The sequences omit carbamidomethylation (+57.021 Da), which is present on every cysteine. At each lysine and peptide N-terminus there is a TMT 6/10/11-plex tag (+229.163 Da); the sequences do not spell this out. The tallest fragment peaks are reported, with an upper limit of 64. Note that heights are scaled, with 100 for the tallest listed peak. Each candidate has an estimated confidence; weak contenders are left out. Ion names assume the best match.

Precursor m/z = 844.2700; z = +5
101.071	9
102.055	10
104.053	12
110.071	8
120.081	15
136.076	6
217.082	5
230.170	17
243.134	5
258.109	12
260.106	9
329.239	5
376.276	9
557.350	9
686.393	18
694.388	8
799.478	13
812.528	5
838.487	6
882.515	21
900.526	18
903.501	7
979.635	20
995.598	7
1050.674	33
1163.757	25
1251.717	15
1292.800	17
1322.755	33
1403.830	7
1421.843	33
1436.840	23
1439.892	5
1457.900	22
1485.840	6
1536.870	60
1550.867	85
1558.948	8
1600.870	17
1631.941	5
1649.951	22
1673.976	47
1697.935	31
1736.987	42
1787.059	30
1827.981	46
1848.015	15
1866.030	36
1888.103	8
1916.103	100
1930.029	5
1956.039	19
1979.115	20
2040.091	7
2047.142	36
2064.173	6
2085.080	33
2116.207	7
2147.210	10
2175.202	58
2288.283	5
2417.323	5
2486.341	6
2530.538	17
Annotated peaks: 376.276 (y(1) +K), 1485.840 (y(8)), 329.239 (b(1) +V), 557.350 (b(3) +LD), 686.393 (b(4) +E), 799.478 (b(5) +L), 900.526 (b(6) +T), 1457.900 (b(9) +LSK), 1558.948 (b(10) +T), 1673.976 (b(11) +D), 1787.059 (b(12) +L), 1916.103 (b(13) +E), 2047.142 (b(14) +M), 2175.202 (b(15) +Q), 2288.283 (b(16) +I), 2417.323 (b(17) +E), 979.635 (y(4)-CH4SO), 1050.674 (y(5)-CH4SO), 1163.757 (y(6)-CH4SO), 1292.800 (y(7)-CH4SO), 1421.843 (y(8)-CH4SO), 882.515 (b(6)-H2O), 995.598 (b(7)-H2O), 1439.892 (b(9)-H2O), 2486.341 (b(18)-H2O), 1888.103 (a(13)), 2147.210 (a(15)), 101.071 (Q immonium), 102.055 (E immonium), 104.053 (M immonium), 136.076 (Y immonium), 230.170 (intact tag)
Rank 1: VLDELTLSKTDLEMQIESLNEELAYM(ox)KK at M+1
Assignment confidence: moderate
Also possible: VLDELTLSKTDLEMQIESLN(deam)EELAYM(ox)KK - very weak
The extra dalton could be deamidation or an isotope peak.
Species: Homo sapiens
Neutral mass: 4216.314 Da (M+1 peak)

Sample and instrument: Species: Homo sapiens. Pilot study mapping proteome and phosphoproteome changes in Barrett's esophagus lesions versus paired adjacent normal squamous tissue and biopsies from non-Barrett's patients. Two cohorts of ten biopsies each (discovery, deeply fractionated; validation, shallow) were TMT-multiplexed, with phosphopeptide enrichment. The sample: material: esophageal biopsy; multiplexed: Barrett's esophagus, paired adjacent normal and non-Barrett's control biopsies. Digestion protease: trypsin. The instrument used was Q Exactive HF-X. The peak lists were processed by MaxQuant, which moves fragments of known charge to their 1+ m/z.